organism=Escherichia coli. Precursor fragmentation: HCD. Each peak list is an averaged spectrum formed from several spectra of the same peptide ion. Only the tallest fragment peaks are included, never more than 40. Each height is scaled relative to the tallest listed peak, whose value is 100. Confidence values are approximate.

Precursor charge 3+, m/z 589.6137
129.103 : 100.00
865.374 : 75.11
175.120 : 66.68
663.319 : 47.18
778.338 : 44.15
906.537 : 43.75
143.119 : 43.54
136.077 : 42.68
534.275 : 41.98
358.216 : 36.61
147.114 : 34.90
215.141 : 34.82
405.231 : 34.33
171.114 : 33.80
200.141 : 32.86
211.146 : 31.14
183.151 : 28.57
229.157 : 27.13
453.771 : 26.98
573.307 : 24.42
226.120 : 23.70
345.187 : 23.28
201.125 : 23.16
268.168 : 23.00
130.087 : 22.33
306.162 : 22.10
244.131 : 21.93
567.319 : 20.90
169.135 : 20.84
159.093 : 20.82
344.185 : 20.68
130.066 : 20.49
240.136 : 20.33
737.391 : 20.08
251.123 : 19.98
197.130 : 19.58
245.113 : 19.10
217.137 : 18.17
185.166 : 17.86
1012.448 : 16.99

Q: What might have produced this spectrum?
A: {"Q(pyro)KVDLSTFSDEEVMR": "very high, 99%"}

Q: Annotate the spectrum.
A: y(1) 175.120, y(2) 306.162, y(3) 405.231, y(4) 534.275, y(5) 663.319, y(7) 865.374, y(8) 1012.448, b(2) 240.136, b(5) 567.319, b(7)-H2O 737.391